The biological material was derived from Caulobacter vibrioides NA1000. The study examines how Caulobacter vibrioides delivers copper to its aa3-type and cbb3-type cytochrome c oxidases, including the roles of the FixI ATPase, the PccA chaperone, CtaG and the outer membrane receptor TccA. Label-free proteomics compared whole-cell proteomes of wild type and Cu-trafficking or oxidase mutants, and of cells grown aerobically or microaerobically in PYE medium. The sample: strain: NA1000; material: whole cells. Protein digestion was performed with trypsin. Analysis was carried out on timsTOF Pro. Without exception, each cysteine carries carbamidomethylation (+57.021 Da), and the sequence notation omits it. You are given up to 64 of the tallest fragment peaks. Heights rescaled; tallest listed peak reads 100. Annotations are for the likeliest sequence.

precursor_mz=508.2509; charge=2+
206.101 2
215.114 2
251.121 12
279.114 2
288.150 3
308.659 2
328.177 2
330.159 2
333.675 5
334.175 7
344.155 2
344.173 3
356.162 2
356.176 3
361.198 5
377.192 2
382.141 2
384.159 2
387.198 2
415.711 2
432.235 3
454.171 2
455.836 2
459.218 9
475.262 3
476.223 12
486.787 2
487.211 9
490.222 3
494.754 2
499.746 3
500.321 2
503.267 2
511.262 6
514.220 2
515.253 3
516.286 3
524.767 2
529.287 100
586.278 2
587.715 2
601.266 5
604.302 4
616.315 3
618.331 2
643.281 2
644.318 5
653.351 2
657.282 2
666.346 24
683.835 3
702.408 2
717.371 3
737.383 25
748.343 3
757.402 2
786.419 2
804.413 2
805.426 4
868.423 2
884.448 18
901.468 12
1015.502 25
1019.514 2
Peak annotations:
361.198 y2
432.235 y3
529.287 y4
666.346 y5
333.675 y5^2
737.383 y6
884.448 y7
279.114 b2
487.211 b4
344.173 y2-17
251.121 a2
459.218 a4
377.192 int. AHPA
Peptide: MFAHPAWR
Estimated confidence: 0.99
Also possible: none
Calculated mass: 1014.4858 Da | Matched intensity: 56% | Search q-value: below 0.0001 | Source protein: 3'-phosphoadenosine-5'-phosphosulfate (PAPS) 3'-phosphatase family protein (CCNA_00310, A0A0H3C399) | Location: 157-164 | Organism: Caulobacter vibrioides | Order not shown by the fragments: W7-R8
Probable co-eluting peptide: FRGDPALFDDGRR (3+), giving b4 476.223, y4 503.267, b6 644.318, b7 757.402